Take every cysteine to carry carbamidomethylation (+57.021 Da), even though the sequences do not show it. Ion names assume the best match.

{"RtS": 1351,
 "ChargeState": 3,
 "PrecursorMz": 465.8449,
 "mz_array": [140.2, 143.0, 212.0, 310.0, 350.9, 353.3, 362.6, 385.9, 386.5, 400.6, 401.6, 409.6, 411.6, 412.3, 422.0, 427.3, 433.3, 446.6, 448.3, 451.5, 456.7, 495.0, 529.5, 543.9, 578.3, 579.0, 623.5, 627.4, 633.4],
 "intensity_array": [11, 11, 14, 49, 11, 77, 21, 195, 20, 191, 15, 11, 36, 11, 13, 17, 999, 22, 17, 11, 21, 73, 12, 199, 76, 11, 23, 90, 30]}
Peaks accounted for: 411.6 y(6)^2+, 543.9 y(8)^2+ +PS[+79.9663], 310.0 b(3) +AAS[+79.9663], 400.6 b(7)^2+, 362.6 y(6)-H3PO4^2+, 446.6 y(7)-H3PO4^2+, 578.3 y(9)-H3PO4^2+, 385.9 y(9)-H3PO4^3+, 627.4 y(9)^2+ or y(5)-H3PO4, 433.3 precursor-H3PO4^3+
ID: AAS[+79.9663]PS[+79.9663]PQS[+79.9663]VRR (confidence 80%); alternatively another sequence or form (confidence 20%)
Precursor neutral mass: 1394.513 Da

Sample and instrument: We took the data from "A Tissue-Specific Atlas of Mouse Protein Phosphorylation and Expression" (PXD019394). Species: Mus musculus. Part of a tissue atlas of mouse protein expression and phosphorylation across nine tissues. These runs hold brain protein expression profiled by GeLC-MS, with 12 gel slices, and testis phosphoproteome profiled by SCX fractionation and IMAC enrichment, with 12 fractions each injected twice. Recorded for this sample: run type: fraction series; material: testis; extract: phosphopeptides, SCX-IMAC enrichment; fraction: 3. The proteins had been digested by trypsin. Data were collected with CID fragmentation on LTQ Orbitrap. Expect fragment mass errors of up to 0.5 m/z.